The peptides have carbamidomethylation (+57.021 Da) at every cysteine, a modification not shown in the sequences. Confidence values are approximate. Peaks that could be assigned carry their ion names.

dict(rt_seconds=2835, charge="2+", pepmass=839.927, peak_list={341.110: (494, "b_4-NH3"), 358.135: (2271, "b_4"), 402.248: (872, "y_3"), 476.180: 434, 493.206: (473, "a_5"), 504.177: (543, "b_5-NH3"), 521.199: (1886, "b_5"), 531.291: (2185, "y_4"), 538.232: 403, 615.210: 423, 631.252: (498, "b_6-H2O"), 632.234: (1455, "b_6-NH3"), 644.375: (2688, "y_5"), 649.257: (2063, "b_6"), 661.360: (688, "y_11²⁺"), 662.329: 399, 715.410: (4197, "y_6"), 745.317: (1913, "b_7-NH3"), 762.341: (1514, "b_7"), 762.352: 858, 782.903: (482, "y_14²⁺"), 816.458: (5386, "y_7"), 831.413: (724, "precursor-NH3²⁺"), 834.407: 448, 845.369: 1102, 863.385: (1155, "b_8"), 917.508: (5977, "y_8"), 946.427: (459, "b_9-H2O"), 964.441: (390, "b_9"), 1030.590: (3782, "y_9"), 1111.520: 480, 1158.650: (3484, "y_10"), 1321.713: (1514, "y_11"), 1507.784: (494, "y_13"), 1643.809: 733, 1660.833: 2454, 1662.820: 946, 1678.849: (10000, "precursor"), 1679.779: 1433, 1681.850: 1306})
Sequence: NGGEYQLTTALENLR
Assignment confidence: 99%
Modifications: none
Formula: C71H115N21O26
Monoisotopic mass: 1677.8322 Da
Explained intensity: 83%
Bond coverage: 11 of 14
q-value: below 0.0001
Precursor neutral mass: 1677.839 Da

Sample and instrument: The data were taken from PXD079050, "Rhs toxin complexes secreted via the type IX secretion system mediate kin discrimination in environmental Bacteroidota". The sample analysed here came from Chryseobacterium nematophagum. The sample: material: culture supernatant (secreted proteins); time: overnight culture; extract: TCA precipitation. Proteins were proteolysed with trypsin. Instrument = timsTOF HT.